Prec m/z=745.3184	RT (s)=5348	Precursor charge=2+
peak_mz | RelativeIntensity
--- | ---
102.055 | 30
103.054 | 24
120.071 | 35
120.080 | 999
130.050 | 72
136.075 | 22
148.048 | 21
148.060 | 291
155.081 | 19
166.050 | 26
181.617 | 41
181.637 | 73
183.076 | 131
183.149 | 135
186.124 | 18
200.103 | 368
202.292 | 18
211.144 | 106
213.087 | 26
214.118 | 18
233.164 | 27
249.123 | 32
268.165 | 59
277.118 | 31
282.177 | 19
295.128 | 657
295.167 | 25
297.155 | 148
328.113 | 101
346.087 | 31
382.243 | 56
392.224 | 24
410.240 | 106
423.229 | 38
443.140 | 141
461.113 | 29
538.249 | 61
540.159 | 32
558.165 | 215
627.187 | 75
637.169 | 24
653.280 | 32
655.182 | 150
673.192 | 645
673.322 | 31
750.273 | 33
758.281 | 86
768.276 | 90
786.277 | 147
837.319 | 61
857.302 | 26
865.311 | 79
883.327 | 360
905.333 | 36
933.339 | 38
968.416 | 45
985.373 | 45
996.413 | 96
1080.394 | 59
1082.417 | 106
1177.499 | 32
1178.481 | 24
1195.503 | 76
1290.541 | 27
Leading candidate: AQPLPDDDDDIFE
ID confidence: almost certain
Error: -2.3 ppm; Share of listed intensity explained: 71%; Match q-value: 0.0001; Stretches of unproven order: A1-Q2, P5-D10
Assignments:
102.055 E immonium
120.080 F immonium
130.050 y1-H2O
148.060 y1
183.076 b2-NH3
183.149 internal PL-CO
200.103 b2
211.144 internal PL
213.087 internal PD
277.118 y2-H2O
295.128 y2
297.155 b3
328.113 internal PDD
346.087 internal DDD
382.243 a4
392.224 b4-H2O
410.240 b4
443.140 internal PDDD
461.113 internal DDDD
538.249 internal PLPDD
558.165 internal PDDDD
653.280 internal PLPDDD
673.192 internal PDDDDD
1080.394 y9
1082.417 b10
1177.499 b11-H2O
1178.481 b11-NH3
1195.503 b11
1290.541 y11

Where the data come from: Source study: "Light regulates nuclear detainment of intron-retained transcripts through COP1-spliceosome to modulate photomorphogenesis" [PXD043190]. The sample derives from Arabidopsis thaliana. Recorded for this sample: genotype: DCS1 overexpression (YFP tag); treatment: immunoprecipitation bait DCS1 (YFP tag). Digestion enzyme: trypsin. MS2 spectra: HCD, acquired on Orbitrap Fusion.